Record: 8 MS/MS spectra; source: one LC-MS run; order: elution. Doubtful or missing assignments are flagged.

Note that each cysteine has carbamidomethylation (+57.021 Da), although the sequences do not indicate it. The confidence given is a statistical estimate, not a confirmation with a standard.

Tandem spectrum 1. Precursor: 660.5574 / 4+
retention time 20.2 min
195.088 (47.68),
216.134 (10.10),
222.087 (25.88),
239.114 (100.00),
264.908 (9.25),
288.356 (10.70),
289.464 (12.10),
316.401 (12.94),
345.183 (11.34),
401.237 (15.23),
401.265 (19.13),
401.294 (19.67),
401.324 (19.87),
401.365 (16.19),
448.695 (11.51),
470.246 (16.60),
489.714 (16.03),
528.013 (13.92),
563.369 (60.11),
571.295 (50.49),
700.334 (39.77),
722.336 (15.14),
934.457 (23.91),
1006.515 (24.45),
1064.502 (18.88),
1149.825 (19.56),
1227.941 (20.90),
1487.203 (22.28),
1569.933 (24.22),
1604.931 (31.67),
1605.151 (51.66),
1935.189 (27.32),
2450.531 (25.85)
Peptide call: THQYTTPVHGEQTDESKETHASR, about even
Labelled peaks: 239.11 [b2]; 470.25 [y4]; 571.30 [y5]; 700.33 [y6]

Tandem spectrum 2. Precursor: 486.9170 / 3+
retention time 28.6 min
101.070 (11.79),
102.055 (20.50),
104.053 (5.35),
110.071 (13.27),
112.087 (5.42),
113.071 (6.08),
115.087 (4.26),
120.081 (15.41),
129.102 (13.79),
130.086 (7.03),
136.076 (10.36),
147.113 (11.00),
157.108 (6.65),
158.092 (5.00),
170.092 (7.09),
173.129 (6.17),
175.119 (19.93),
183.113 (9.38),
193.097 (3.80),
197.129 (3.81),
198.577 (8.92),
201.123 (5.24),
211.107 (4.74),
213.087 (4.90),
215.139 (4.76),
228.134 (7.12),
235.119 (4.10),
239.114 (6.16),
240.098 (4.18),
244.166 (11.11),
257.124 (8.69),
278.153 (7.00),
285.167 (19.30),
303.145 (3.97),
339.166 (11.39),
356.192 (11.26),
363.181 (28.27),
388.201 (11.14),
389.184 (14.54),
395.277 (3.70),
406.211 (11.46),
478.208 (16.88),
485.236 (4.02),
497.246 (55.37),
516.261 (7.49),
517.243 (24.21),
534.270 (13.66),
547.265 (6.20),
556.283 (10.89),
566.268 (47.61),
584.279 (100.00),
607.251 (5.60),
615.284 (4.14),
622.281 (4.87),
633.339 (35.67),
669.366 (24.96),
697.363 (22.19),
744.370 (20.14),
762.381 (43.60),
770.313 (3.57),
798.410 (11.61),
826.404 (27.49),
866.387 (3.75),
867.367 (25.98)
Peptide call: RQPDSIEVQQMK, almost certain
Cleavages seen: 9 of 11
Labelled peaks: 101.07 [imm(Q)]; 102.06 [imm(E)]; 104.05 [imm(M)]; 112.09 [imm(R-17)]; 129.10 [y1-18]; 130.09 [y1-17]; 147.11 [y1]; 173.13 [internal-SI-28]; 183.11 [internal-SI-18]; 201.12 [internal-SI]; 213.09 [internal-PD]; 228.13 [internal-VQ]; 257.12 [internal-QQ]; 278.15 [y2]; 285.17 [b2]; 356.19 [internal-VQQ]; 388.20 [y3-18]; 389.18 [y3-17]; 406.21 [y3]; 485.24 [internal-EVQQ]; 497.25 [b4]; 516.26 [y4-18]; 517.24 [y4-17]; 534.27 [y4]; 556.28 [a5]; 566.27 [b5-18]; 584.28 [b5]; 633.34 [y5]; 669.37 [a6]; 697.36 [b6]; 744.37 [y6-18]; 762.38 [y6]; 798.41 [a7]; 826.40 [b7]

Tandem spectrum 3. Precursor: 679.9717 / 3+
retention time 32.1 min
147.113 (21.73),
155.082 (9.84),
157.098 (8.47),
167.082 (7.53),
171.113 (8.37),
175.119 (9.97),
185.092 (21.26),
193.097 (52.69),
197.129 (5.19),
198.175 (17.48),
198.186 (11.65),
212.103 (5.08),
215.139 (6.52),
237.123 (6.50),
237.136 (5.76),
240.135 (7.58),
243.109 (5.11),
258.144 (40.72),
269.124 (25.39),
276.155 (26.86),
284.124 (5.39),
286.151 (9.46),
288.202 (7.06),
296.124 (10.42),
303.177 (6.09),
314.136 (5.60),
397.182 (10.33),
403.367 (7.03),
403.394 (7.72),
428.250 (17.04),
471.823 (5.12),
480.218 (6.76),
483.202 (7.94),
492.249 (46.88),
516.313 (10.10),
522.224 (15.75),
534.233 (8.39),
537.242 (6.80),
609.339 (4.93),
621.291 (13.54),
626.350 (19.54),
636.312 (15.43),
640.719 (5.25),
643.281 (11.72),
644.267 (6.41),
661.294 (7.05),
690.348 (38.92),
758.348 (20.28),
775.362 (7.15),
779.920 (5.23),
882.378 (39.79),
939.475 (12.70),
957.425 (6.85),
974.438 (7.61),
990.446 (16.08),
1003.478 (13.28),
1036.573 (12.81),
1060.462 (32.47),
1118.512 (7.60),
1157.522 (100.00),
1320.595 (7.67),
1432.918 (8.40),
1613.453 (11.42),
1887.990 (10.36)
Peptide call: GYPGNQTYPSSQHVMDEK, almost certain
Cleavages seen: 9 of 17
Labelled peaks: 147.11 [y1]; 193.10 [a2]; 258.14 [y2-18]; 269.12 [internal-PGN]; 276.16 [y2]; 397.18 [internal-PGNQ]; 483.20 [internal-HVMD]; 522.22 [y4]; 537.24 [internal-PSSQH]; 621.29 [y5]; 636.31 [internal-PSSQHV]; 661.29 [internal-PGNQTY]; 758.35 [y6]; 775.36 [y13^2+]; 1060.46 [y9]; 1157.52 [y10]; 1320.60 [y11]

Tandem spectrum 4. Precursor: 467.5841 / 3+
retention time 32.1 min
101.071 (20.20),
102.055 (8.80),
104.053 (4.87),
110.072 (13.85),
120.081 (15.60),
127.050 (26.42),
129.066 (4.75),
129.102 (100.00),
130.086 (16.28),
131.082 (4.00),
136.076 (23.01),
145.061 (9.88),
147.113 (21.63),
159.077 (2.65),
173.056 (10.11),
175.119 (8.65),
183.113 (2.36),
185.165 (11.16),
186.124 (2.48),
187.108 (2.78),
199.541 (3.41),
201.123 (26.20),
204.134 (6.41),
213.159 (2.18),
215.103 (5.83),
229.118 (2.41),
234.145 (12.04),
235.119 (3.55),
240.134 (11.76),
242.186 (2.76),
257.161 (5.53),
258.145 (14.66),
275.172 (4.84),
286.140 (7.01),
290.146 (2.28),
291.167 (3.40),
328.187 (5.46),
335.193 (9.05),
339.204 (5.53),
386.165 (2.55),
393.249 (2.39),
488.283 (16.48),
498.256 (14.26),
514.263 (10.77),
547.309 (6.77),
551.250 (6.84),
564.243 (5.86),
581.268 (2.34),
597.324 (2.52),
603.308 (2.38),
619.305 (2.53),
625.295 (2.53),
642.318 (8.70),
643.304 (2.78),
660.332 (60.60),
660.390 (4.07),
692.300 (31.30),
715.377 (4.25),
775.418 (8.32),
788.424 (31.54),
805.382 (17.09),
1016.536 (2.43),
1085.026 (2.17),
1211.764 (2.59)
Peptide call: GDIVDIKGDGGVQK, almost certain
Cleavages seen: 9 of 13
Labelled peaks: 101.07 [imm(Q)]; 129.10 [y1-18]; 130.09 [y1-17]; 145.06 [a2]; 147.11 [y1]; 173.06 [b2]; 257.16 [y2-18]; 258.15 [a3]; 275.17 [y2]; 286.14 [b3]; 328.19 [internal-DIV]; 488.28 [y5]; 603.31 [y6]; 619.31 [b13-17^2+]; 642.32 [y7-18]; 643.30 [y7-17]; 660.33 [y7]; 788.42 [y8]; 1016.54 [y10]

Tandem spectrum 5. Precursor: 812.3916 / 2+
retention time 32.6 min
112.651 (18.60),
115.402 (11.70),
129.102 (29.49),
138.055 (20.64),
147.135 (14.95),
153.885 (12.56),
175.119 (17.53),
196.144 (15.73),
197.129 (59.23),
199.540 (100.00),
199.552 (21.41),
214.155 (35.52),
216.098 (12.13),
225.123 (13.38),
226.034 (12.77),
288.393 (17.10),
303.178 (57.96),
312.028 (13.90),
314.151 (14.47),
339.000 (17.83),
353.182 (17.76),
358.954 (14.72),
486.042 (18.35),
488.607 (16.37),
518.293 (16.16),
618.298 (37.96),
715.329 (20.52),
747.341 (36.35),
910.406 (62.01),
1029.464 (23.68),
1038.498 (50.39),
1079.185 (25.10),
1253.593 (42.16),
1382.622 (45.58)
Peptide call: QLESQKYEWEQR, almost certain
Cleavages seen: 8 of 11
Labelled peaks: 175.12 [y1]; 214.16 [a2]; 216.10 [internal-SQ]; 225.12 [b2-17]; 303.18 [y2]; 353.18 [b3-18]; 618.30 [y4]; 747.34 [y5]; 910.41 [y6]; 1038.50 [y7]; 1253.59 [y9]; 1382.62 [y10]

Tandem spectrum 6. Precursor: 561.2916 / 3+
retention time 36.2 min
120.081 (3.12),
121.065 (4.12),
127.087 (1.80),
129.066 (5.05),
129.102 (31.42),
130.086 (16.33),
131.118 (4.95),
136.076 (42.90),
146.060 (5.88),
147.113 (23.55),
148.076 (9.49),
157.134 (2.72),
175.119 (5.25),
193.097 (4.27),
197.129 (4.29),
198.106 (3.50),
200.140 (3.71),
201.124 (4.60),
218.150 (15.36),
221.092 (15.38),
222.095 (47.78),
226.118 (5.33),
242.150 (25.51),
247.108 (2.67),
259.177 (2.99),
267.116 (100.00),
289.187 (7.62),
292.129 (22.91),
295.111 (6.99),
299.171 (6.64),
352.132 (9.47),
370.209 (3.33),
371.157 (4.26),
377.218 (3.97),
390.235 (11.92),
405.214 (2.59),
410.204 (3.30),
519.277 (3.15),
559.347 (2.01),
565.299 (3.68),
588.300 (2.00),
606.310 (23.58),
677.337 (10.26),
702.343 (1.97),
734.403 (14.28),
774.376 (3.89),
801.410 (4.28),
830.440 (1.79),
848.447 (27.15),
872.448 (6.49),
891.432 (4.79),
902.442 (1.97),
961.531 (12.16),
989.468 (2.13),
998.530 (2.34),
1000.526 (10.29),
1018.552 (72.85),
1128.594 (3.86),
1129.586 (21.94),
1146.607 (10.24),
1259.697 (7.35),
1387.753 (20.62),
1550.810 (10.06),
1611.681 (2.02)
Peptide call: MYGALQGLNKSETAAK, almost certain
Cleavages seen: 15 of 15
Labelled peaks: 129.07 [internal-GA]; 129.10 [y1-18]; 130.09 [y1-17]; 136.08 [imm(Y)]; 147.11 [y1]; 193.10 [internal-YG-28]; 200.14 [y2-18]; 201.12 [y2-17]; 218.15 [y2]; 221.09 [internal-YG]; 242.15 [internal-LQ]; 267.12 [a2]; 289.19 [y3]; 292.13 [internal-YGA]; 295.11 [b2]; 299.17 [internal-LQG]; 352.13 [b3]; 370.21 [internal-GALQ]; 390.24 [y4]; 405.21 [internal-YGAL]; 519.28 [y5]; 565.30 [y11-17^2+]; 588.30 [y6-18]; 606.31 [y6]; 734.40 [y7]; 830.44 [y8-18]; 848.45 [y8]; 961.53 [y9]; 1018.55 [y10]; 1128.59 [y11-18]; 1129.59 [y11-17]; 1146.61 [y11]; 1259.70 [y12]; 1387.75 [y14]; 1550.81 [y15]

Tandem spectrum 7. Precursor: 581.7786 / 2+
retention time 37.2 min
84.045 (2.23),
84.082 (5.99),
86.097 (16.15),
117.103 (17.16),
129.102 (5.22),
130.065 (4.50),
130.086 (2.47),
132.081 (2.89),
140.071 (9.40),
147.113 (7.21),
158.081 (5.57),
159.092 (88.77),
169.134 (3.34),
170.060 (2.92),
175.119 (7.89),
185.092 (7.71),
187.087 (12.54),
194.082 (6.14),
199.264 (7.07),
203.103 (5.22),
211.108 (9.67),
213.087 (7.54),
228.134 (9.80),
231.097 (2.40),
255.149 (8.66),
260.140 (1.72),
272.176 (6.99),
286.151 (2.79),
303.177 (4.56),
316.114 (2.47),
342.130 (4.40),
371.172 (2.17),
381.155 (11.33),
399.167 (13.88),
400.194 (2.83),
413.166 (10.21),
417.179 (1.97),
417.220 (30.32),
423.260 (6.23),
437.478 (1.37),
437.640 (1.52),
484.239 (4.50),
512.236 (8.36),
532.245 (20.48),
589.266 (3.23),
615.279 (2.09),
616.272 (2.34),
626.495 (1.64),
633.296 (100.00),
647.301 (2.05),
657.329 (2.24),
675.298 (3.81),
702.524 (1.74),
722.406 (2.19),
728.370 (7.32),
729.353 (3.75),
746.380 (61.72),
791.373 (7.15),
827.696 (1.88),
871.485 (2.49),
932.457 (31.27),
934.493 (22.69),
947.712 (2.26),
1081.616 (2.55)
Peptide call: ETWLTDNQR, almost certain
Cleavages seen: 7 of 8
Labelled peaks: 84.05 [imm(E-18)]; 86.10 [imm(L/I)]; 159.09 [imm(W)]; 175.12 [y1]; 203.10 [a2]; 213.09 [b2-18]; 231.10 [b2]; 286.15 [y2-17]; 303.18 [y2]; 399.17 [b3-18]; 400.19 [y3-17]; 417.18 [b3]; 417.22 [y3]; 532.25 [y4]; 615.28 [y5-18]; 616.27 [y5-17]; 633.30 [y5]; 728.37 [y6-18]; 729.35 [y6-17]; 746.38 [y6]; 932.46 [y7]

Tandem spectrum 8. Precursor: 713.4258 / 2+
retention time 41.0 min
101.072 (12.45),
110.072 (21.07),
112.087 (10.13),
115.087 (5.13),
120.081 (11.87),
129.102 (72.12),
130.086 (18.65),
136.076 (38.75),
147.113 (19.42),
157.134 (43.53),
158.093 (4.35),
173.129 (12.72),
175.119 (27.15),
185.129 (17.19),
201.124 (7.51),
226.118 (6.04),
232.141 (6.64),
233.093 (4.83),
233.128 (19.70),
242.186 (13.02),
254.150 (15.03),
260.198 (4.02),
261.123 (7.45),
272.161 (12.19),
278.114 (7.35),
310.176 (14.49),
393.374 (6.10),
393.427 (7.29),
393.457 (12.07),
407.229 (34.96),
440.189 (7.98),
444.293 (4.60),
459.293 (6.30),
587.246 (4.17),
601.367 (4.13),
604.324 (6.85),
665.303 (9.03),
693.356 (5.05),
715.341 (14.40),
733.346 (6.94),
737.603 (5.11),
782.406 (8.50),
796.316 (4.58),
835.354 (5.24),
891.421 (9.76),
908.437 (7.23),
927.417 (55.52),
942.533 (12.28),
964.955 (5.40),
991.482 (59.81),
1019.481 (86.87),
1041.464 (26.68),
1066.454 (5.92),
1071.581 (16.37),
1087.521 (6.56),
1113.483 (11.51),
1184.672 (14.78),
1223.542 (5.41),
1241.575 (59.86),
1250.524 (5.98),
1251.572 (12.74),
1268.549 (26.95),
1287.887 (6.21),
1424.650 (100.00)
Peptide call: LKLENNLAAAQLK, highly likely
Cleavages seen: 7 of 12
Labelled peaks: 101.07 [imm(Q)]; 129.10 [y1-18]; 130.09 [y1-17]; 147.11 [y1]; 242.19 [b2]; 260.20 [y2]; 459.29 [y4]; 601.37 [y6]; 942.53 [y9]; 1071.58 [y10]; 1184.67 [y11]

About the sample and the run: The origin of the sample is Schistosoma mansoni. Conditions of this sample: material: esophageal fragment; time: adult, 45 days after mouse infection. The peptides come from proteins digested with trypsin.